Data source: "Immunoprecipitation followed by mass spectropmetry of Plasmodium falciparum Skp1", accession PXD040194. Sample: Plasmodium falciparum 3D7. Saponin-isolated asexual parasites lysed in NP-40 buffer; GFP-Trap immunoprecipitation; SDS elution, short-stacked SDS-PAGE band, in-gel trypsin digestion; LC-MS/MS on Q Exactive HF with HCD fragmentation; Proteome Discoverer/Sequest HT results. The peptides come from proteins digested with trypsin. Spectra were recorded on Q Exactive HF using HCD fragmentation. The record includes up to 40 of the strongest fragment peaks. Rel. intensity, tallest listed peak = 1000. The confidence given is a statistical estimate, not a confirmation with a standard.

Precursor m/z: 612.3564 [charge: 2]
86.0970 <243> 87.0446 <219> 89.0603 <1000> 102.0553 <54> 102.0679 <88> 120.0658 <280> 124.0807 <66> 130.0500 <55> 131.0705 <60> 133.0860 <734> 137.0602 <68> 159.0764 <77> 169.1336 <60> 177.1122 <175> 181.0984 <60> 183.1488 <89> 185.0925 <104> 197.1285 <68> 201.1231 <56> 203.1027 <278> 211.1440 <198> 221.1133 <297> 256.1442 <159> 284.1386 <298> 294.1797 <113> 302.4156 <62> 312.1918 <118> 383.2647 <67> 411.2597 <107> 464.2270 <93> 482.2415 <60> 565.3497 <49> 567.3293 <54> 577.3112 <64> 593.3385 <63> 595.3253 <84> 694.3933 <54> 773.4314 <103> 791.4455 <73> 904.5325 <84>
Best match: LPVPWPTLVTT [high]
PTMs: none | Elemental formula: C60H94N12O15 | Protein match: Green fluorescent protein (GFP, P42212)
Explained peaks:
86.0970 <243>[imm(L/I)] 87.0446 <219>[none] 89.0603 <1000>[none] 102.0553 <54>[y1-H2O] 102.0679 <88>[none] 120.0658 <280>[y1] 124.0807 <66>[none] 130.0500 <55>[none] 131.0705 <60>[none] 133.0860 <734>[none] 137.0602 <68>[none] 159.0764 <77>[none] 169.1336 <60>[none] 177.1122 <175>[none] 181.0984 <60>[none] 183.1488 <89>[a2] 185.0925 <104>[none] 197.1285 <68>[none] 201.1231 <56>[none] 203.1027 <278>[y2-H2O] 211.1440 <198>[b2] 221.1133 <297>[y2] 256.1442 <159>[none] 284.1386 <298>[none] 294.1797 <113>[int PVP] 302.4156 <62>[none] 312.1918 <118>[int PTL] 383.2647 <67>[none] 411.2597 <107>[int PTLV] 464.2270 <93>[none] 482.2415 <60>[int PWPT] 565.3497 <49>[none] 567.3293 <54>[none] 577.3112 <64>[int PVPWP] 593.3385 <63>[none] 595.3253 <84>[int PWPTL] 694.3933 <54>[int PWPTLV] 773.4314 <103>[b7-H2O] 791.4455 <73>[b7] 904.5325 <84>[b8]